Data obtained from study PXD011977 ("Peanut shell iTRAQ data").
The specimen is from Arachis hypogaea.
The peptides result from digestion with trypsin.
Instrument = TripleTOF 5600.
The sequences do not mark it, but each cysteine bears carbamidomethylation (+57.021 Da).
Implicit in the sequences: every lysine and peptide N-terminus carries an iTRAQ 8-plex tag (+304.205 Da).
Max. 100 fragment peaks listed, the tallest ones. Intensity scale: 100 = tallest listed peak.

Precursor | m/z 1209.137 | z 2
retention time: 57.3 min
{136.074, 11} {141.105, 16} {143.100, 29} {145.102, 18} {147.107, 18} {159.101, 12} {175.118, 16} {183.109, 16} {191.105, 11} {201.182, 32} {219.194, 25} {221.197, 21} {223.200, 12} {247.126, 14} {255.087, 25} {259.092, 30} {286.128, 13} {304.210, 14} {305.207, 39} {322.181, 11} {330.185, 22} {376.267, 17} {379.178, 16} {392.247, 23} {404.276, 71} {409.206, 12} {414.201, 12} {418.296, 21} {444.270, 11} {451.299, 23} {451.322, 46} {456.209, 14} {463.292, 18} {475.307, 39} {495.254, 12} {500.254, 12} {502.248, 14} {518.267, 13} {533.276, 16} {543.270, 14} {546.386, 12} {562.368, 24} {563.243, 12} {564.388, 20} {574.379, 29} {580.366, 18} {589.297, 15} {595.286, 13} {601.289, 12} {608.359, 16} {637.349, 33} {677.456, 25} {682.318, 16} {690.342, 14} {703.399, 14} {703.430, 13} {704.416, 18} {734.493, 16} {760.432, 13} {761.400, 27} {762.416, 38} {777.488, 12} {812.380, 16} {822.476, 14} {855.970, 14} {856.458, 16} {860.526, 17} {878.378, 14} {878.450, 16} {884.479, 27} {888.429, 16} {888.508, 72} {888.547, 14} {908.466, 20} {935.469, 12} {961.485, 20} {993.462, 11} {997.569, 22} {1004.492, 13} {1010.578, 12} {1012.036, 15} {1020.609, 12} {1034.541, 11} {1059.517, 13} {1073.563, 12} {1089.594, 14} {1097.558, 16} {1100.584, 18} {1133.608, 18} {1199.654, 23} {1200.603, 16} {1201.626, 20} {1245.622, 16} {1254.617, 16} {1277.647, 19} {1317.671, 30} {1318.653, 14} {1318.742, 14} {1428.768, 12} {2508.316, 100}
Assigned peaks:
- y(1), 175.12
- b(1), 404.28
- b(2), 475.31
- y(4)-NH3, 502.25
- y(9)-H2O²⁺, 543.27
- a(3), 546.39
- b(3), 574.38
- b(4), 703.43
- b(5), 760.43
- y(6), 761.40
- b(6), 888.51
- y(8), 1004.49
- b(8), 1100.58
- precursor-NH3²⁺, 1200.60
- b(9), 1201.63
- y(11), 1317.67
Leading candidate: VAVEGQPDTIVQDIENMVR (very strong, 99%)
Modified residues: only the fixed ones
Chemical formula: C96[13C]7H173N28[15N]O35S
Share of listed intensity explained: 21%
Cleavages seen: 11 of 18
Neutral mass: 2416.259 Da